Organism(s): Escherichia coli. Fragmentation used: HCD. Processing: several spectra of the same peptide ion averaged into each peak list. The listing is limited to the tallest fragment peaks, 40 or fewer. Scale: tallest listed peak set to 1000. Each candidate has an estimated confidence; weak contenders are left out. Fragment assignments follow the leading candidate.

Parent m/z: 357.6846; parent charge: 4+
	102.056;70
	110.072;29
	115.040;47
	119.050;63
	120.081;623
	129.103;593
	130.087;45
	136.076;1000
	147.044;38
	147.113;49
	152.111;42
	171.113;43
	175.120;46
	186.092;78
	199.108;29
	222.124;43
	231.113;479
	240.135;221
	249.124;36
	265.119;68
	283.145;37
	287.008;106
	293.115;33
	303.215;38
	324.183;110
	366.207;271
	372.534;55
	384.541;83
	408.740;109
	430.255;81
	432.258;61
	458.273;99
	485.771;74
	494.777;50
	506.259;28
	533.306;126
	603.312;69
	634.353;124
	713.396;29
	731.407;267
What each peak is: 102.056 (a1); 120.081 (imm(F)); 129.103 (y1-H2O); 130.087 (y1-NH3); 136.076 (imm(Y)); 147.113 (y1); 152.111 (y2++); 171.113 (int. PT-CO); 199.108 (int. PT); 249.124 (a2); 265.119 (int. YE-CO); 293.115 (int. YE); 303.215 (y2); 366.207 (y6++); 384.541 (y9+++); 430.255 (y7++); 432.258 (y3); 485.771 (y8-H2O++); 494.777 (y8++); 533.306 (y4); 634.353 (y5); 713.396 (y6-H2O); 731.407 (y6)
Candidate: EFYEKPTTERK [0.99]
Modified residues: none
Molecular formula: C64H98N16O21
Bond coverage: 9 of 10
Source protein: Small ribosomal subunit protein bS21 (rpsU, P68679)
Species: Escherichia coli
Order not shown by the fragments: E1-F2